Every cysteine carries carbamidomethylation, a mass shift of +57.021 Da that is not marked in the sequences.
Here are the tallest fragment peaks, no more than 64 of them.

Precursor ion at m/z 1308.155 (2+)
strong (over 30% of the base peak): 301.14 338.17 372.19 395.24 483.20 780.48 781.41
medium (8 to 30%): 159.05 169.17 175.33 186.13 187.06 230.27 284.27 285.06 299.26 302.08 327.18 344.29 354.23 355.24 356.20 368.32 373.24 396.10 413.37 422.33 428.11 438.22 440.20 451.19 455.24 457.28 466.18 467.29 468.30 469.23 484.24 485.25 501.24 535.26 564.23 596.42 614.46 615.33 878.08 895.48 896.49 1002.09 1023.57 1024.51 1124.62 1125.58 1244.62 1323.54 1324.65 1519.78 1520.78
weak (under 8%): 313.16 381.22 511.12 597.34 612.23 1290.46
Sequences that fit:
1. SVNAIEPADAQPVAQTQN(+0.98)SELIYR: 0.95
Modified residues: deamidation on N18 | Chemical formula: C112H179N31O41 | Calculated mass: 2614.2875 Da | Intensity explained: 49% | Bonds covered: 13 of 23
Identified fragments: 372.19 [b4+], 780.48 [y6+], 301.14 [b3+], 338.17 [y2+], 355.24 [b4-NH3+], 485.25 [b5+], 187.06 [b2+], 895.48 [y7+], 564.23 [y4+], 468.30 [b5-NH3+], 373.24 [b4+ M+1], 354.23 [b4-H2O+], 1520.78 [y13+ M+1], 451.19 [y3+], 1519.78 [y13+], 1124.62 [y9+], 1323.54 [y11+], 159.05 [a2+], 596.42 [b6-H2O+], 896.49 [y7+ M+1], 169.17 [b2-H2O+], 457.28 [a5+], 1324.65 [y11+ M+1], 356.20 [b4-NH3+ M+1], 1023.57 [y8+]

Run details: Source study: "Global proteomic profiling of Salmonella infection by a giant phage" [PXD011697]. This one is from Salmonella phage SPN3US. Sample conditions: material: cells; medium: M9CA medium with glucose. The proteins were cleaved with trypsin. Acquisition was done on Orbitrap Fusion Lumos. Fragment m/z values are accurate only to about 0.5.